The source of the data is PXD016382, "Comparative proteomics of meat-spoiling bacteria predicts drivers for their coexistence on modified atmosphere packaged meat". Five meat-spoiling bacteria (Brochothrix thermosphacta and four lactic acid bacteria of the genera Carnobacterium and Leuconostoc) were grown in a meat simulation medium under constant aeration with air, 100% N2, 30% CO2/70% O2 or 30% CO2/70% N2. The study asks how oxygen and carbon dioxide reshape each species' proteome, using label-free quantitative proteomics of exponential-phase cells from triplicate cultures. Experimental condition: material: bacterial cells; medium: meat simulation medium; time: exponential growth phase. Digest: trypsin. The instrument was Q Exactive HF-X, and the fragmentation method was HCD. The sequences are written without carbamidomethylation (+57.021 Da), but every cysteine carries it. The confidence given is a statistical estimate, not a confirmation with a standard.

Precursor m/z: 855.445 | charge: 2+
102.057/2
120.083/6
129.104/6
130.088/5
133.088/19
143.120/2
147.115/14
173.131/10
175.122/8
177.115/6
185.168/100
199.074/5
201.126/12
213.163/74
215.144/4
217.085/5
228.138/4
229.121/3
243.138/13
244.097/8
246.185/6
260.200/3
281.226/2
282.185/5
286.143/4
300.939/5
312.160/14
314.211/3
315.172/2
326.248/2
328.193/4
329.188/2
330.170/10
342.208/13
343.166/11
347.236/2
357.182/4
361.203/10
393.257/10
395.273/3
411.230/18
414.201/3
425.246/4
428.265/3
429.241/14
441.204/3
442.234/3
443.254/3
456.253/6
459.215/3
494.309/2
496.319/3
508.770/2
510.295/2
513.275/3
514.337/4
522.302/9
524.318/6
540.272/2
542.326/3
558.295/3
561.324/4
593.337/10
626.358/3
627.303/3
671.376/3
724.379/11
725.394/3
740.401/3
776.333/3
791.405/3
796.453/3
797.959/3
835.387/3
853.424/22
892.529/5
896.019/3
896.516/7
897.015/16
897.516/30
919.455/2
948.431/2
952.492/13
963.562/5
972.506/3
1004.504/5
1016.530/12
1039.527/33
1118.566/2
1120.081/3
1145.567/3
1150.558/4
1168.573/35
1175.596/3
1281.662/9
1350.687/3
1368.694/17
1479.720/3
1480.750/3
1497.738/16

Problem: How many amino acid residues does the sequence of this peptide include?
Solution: 15 residues.

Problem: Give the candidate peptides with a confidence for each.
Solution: VIESLESVEMAEFVK
Probability correct: 90%

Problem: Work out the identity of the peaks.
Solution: 147.115 = y1, 246.185 = y2, 393.257 = y3, 522.302 = y4, 593.337 = y5, 724.379 = y6, 853.424 = y7, 952.492 = y8, 1039.527 = y9, 1168.573 = y10, 1281.662 = y11, 1368.694 = y12, 1497.738 = y13, 213.163 = b2, 342.208 = b3, 429.241 = b4, 542.326 = b5, 671.376 = b6, 129.104 = y1-H2O, 130.088 = y1-NH3, 1150.558 = y10-H2O, 1350.687 = y12-H2O, 1479.720 = y13-H2O, 411.230 = b4-H2O, 524.318 = b5-H2O, 185.168 = a2, 314.211 = a3, 173.131 = int(SL-CO), 199.074 = int(ES-H2O), 201.126 = int(SL), 215.144 = int(IE-CO), 217.085 = int(ES), 229.121 = int(VE), 243.138 = int(IE), 312.160 = int(IES-H2O), 330.170 = int(IES), 443.254 = int(IESL), 459.215 = int(ESLE), 102.057 = imm. E, 120.083 = imm. F
Probable second peptide in the scan: VIIPDSAHGTNPASAAVAGFEVITVK, charge 3, m/z 855.48; its peaks: 326.248 = b3, 347.236 = y3, 892.529 = y8, 963.562 = y9